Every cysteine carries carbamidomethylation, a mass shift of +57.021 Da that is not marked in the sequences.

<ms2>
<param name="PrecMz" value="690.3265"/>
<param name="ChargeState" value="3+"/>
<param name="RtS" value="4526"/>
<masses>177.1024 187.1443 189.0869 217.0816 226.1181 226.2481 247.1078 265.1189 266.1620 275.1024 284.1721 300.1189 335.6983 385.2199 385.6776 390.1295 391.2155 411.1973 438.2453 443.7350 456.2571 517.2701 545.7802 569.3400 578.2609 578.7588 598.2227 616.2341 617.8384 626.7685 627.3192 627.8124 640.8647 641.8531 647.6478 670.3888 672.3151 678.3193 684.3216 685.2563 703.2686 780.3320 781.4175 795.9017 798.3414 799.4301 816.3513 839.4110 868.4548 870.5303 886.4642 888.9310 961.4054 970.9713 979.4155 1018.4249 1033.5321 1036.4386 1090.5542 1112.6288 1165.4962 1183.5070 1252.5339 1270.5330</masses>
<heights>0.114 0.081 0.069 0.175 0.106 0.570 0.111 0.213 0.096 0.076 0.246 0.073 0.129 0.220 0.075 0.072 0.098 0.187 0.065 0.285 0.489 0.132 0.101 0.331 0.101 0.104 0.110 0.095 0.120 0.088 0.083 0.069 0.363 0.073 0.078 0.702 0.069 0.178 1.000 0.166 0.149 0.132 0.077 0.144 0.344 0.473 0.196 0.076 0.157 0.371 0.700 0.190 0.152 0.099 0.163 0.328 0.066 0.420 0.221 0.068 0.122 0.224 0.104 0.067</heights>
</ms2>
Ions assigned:
y2 284.1721
y3 385.2199
y4 456.2571
y5 569.3400
y6 670.3888
y6(2+) 335.6983
y7 799.4301
y8 886.4642
y8(2+) 443.7350
y9 1033.5321
y9(2+) 517.2701
y10 1090.5542
y10(2+) 545.7802
y14(2+) 795.9017
y16(2+) 888.9310
b5 616.2341
b6 703.2686
b7 816.3513
b8 979.4155
b9 1036.4386
b10 1183.5070
b11 1270.5330
y2-18 266.1620
y4-18 438.2453
y7-18 781.4175
y7-18(2+) 391.2155
y8-18 868.4548
b2-18 275.1024
b3-18 390.1295
b5-18 598.2227
b6-18 685.2563
b7-18 798.3414
b8-18 961.4054
b9-18 1018.4249
b10-18 1165.4962
b11-18 1252.5339
b11-18(2+) 626.7685
a2 265.1189
parent-18(3+) 684.3216
int. SE-28 189.0869
int. SE 217.0816
Sequence: EYDAHSIYGFSETIATHK (prob. 0.99)
PTMs: none | Elemental formula: C93H133N23O31 | Theoretical neutral mass: 2067.9538 Da | Precursor mass error: +1.9 ppm | Bond coverage: 14 of 17 | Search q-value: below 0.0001 | Stretches of unproven order: E1-Y2, D3-A4, H17-K18

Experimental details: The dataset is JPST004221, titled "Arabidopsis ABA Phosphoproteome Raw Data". Sample source (organism): Arabidopsis thaliana. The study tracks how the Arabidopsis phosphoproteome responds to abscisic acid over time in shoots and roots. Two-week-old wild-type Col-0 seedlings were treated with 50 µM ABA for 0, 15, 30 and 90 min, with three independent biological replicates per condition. Experimental condition: strain: Col-0; genotype: wild type; material: shoot; treatment: abscisic acid (ABA); dose: 50 µM; time: 90 min; extract: phosphopeptide enrichment (HAMMOC). Digested with trypsin. The spectra come from Q Exactive, and fragmentation was by HCD.